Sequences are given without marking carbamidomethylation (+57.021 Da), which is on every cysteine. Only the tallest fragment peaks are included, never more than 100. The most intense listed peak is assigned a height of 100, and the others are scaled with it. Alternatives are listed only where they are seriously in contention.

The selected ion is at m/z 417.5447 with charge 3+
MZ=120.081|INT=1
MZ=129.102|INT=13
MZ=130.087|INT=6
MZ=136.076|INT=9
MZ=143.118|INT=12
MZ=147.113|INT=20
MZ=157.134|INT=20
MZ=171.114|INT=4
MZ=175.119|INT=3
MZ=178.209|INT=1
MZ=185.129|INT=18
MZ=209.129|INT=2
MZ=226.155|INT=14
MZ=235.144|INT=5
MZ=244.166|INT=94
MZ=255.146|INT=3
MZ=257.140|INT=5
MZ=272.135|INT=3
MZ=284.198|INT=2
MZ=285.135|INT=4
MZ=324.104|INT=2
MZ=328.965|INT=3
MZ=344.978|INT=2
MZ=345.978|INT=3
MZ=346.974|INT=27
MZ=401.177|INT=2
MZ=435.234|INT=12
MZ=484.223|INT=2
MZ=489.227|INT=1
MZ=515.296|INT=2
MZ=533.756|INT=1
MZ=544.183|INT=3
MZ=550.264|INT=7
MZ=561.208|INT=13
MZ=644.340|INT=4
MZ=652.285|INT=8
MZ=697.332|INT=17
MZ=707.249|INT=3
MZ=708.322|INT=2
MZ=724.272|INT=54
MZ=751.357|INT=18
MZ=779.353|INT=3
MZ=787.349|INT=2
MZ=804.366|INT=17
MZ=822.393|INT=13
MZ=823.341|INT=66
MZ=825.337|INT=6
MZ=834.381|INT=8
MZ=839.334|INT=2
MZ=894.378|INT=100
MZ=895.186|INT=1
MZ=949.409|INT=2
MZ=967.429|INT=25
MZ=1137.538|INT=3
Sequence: IAVYCERDPK
How sure: secure
Could also be: none
Calculated monoisotopic mass: 1249.6125 Da; Precursor error: -0.2 ppm; Bond coverage: 8 of 9; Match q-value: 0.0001; Protein match: Glyceraldehyde-3-phosphate dehydrogenase (LOC113509001, A0A2H4WW83); Protein positions: 71-80; Precursor neutral mass: 1249.612 Da; Order not fixed by the main ion series: R7-D8
Annotation: y1 = 147.113, y2 = 244.166, y4 = 515.296, y5 = 644.340, y6 = 804.366, y7 = 967.429, y7(2+) = 484.223, y8(2+) = 533.756, y9 = 1137.538, b2 = 185.129, b3 = 284.198, y1-18 = 129.102, y1-17 = 130.087, y2-18 = 226.155, y6-17 = 787.349, y7-18 = 949.409, a2 = 157.134, internal ERD = 401.177, internal CERD = 561.208, immonium Y = 136.076

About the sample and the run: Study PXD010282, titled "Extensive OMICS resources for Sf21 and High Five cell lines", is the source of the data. The study covers Spodoptera frugiperda and Trichoplusia ni. Conditions of this sample: strain: High Five; material: cells; extract: tryptic peptides, high pH reversed-phase prefractionated; method: MaxQuant Andromeda peak list, HCD FTMS. The peptides result from digestion with trypsin. Fragment peaks have been charge-reduced to 1+ wherever their charge could be determined.